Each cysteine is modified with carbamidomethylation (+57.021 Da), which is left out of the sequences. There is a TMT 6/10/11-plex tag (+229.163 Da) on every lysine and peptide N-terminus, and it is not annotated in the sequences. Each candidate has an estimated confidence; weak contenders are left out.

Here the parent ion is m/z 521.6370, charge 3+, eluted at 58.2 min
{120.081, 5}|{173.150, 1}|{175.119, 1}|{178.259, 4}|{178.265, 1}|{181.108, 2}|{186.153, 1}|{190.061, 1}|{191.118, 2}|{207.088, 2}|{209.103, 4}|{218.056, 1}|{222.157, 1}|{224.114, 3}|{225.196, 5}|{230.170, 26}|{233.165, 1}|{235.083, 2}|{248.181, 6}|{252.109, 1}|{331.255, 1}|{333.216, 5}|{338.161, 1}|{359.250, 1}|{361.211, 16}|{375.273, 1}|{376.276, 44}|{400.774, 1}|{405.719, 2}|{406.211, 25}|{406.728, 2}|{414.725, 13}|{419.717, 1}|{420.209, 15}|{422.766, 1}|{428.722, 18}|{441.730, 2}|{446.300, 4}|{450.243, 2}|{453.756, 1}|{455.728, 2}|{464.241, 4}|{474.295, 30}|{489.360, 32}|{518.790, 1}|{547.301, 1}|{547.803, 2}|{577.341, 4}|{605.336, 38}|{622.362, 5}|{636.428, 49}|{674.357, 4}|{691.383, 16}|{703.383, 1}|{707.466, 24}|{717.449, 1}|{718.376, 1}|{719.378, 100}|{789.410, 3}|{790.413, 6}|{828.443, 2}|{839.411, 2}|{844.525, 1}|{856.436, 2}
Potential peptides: {"MLMNHAFIK": "99%"}
Mods: only the fixed ones | Molecular formula: C66[13C]8H121N15[15N]2O15S2 | Intensity explained: 81% | Backbone bonds with an ion: 8 of 8 | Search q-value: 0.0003 | Neutral mass: 1561.889 Da | Residues whose order the peaks leave open: none
Identified fragments: 719.378 is b4, 636.428 is y3, 376.276 is y1, 605.336 is b3, 489.360 is y2, 474.295 is b2, 230.170 is intact tag, 707.466 is y4, 428.722 is b5^2+, 361.211 is b1, 691.383 is a4, 420.209 is b5-NH3^2+, 120.081 is imm. F, 333.216 is a1, 464.241 is b6^2+, 446.300 is a2, 209.103 is internal HA, 577.341 is a3, 224.114 is internal NH-CO, 181.108 is internal HA-CO, 839.411 is b5-NH3, 856.436 is b5, 455.728 is b6-NH3^2+, 828.443 is a5, 252.109 is internal NH, 419.717 is b5-H2O^2+, 422.766 is y5^2+, 844.525 is y5, 359.250 is y1-NH3

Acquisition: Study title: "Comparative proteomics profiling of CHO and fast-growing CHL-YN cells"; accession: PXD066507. The specimen is from Cricetulus griseus. Experimental condition: tmt channels: CHO-K1-IgG cells, CHL-YN-IgG cells, lung tissue (triplicates); fraction: 23. Protease: trypsin. The measurements used Orbitrap Fusion Lumos as the mass spectrometer and HCD for fragmentation.